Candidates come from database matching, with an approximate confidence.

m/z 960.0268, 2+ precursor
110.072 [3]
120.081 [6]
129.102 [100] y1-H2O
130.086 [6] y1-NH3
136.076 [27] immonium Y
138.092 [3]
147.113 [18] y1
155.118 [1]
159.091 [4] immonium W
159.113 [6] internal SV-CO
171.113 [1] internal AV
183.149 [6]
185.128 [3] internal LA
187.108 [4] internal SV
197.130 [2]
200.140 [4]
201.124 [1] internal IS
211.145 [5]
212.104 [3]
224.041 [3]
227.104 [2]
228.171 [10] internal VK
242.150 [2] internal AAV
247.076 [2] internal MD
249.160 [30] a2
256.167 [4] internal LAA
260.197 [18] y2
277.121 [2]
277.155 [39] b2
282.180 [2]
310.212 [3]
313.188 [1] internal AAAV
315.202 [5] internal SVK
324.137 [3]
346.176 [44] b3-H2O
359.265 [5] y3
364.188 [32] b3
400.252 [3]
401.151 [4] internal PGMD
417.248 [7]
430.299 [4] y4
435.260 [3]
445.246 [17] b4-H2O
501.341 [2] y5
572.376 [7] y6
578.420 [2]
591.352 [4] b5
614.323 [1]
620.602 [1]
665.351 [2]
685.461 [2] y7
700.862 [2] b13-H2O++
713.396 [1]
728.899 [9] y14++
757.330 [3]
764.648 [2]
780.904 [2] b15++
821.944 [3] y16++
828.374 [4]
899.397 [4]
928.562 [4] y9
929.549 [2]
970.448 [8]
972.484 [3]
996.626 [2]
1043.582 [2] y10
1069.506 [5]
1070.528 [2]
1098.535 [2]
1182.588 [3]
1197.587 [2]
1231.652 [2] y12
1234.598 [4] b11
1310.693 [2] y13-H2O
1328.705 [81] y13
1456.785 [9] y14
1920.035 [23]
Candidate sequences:
* YISVKPGMDGWLAAAVLK	99%
Modifications: none
Chemical formula: C90H143N21O23S
Calculated mass: 1918.0386 Da
Precursor mass error: +0.2 ppm
Explained intensity: 80%
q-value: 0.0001
Stretches of unproven order: Y1-I2, G7-M8, G10-W11

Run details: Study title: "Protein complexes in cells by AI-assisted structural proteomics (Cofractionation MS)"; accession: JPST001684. The sample originates from Bacillus subtilis subsp. subtilis str. 168. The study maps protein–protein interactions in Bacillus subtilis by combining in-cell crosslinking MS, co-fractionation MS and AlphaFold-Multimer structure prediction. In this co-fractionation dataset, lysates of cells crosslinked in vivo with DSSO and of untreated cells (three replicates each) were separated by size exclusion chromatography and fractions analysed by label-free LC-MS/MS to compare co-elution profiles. Recorded for this sample: strain: 168. For digestion, trypsin was used. MS instrument: Q Exactive.